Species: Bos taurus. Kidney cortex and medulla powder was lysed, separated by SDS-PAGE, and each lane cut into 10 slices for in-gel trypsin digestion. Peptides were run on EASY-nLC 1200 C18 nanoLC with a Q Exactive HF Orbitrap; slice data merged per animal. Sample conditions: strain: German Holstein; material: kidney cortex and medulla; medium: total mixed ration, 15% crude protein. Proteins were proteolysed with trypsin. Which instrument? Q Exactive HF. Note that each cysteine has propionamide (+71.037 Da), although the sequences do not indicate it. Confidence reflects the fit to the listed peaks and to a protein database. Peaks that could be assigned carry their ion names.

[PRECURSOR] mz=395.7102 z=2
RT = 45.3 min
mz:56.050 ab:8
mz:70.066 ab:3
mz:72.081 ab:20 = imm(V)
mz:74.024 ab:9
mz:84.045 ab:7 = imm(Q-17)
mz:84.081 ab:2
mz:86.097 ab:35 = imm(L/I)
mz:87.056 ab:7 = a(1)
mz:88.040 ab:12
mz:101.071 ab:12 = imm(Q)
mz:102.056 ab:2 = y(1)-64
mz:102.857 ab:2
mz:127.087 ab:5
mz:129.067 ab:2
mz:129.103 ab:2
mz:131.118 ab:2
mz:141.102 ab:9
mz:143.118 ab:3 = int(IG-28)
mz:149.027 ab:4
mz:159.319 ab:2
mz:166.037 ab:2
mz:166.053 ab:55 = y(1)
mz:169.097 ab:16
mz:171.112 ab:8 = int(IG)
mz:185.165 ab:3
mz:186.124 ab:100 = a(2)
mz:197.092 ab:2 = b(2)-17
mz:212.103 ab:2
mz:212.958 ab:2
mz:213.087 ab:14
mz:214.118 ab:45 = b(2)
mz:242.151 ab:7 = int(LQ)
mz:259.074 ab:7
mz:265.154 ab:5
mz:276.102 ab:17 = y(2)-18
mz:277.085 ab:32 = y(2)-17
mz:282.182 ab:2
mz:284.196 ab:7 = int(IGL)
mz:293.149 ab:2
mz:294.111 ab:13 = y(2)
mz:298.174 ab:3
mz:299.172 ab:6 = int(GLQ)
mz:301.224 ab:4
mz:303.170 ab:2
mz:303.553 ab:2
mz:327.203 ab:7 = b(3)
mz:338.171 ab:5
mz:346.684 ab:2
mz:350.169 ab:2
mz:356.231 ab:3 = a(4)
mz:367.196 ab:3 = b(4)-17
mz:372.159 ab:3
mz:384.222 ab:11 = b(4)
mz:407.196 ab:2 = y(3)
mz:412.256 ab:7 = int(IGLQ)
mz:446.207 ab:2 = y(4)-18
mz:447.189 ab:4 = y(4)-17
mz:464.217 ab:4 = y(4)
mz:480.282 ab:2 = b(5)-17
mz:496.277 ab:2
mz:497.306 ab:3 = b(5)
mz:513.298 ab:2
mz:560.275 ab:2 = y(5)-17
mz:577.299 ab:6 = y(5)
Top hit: NVIGLQM(+15.99)
Assignment confidence: 0.99
Other candidates: none close
Modifications: oxidation on M7
Precursor error: +0.5 ppm
Backbone bonds with an ion: 5 of 6
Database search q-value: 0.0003
Measured neutral mass: 789.406 Da
Specificity: one end was not made by the enzyme